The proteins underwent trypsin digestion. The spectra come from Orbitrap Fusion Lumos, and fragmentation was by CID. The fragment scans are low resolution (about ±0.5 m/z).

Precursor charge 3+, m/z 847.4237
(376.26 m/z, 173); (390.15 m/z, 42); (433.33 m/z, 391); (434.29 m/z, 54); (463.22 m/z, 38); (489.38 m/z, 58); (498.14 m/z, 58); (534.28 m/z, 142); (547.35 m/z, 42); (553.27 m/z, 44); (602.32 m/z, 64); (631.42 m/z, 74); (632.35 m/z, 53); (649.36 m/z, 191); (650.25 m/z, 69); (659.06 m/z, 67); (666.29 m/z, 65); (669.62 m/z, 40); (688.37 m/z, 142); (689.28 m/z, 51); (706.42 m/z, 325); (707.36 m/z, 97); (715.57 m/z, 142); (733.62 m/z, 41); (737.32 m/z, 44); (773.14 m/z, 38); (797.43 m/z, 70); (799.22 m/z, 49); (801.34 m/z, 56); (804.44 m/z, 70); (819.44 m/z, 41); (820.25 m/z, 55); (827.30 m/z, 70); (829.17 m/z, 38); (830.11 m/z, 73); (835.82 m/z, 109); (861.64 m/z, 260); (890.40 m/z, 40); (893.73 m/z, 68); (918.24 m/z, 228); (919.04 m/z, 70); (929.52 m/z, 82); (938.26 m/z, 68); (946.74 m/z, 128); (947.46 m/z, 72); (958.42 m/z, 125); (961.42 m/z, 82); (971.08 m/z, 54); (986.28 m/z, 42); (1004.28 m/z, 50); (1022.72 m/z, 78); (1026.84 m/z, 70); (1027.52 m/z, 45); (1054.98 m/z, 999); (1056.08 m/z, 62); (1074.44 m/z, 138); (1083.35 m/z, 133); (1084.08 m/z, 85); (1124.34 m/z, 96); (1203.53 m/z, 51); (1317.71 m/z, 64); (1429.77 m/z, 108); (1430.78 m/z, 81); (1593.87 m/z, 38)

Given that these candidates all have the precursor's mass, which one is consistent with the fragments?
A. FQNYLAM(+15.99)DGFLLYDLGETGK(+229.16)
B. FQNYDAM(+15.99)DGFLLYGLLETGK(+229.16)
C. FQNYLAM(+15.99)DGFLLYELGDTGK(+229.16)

Candidate C. Matched b and y ions: 13 for A, 6 for B and 16 for C.

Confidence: 99%
Ions assigned: [(1054.98, "b18^2+"), (433.33, "y2"), (706.42, "y5"), (861.64, "b14^2+"), (918.24, "b15^2+"), (649.36, "y4"), (376.26, "y1"), (688.37, "y5-H2O"), (715.57, "b12^2+"), (534.28, "y3"), (1083.35, "b19^2+"), (946.74, "b16^2+"), (1429.77, "b12"), (707.36, "y5 isotope"), (1124.34, "y18-H2O^2+"), (1430.78, "b12 isotope"), (631.42, "y4-H2O"), (650.25, "y4 isotope"), (666.29, "b5"), (602.32, "b10^2+"), (434.29, "y2 isotope"), (1203.53, "b10"), (689.28, "y5-H2O isotope"), (737.32, "b6"), (553.27, "b4"), (390.15, "b3"), (819.44, "y6"), (669.62, "y10^2+"), (829.17, "y13^2+")]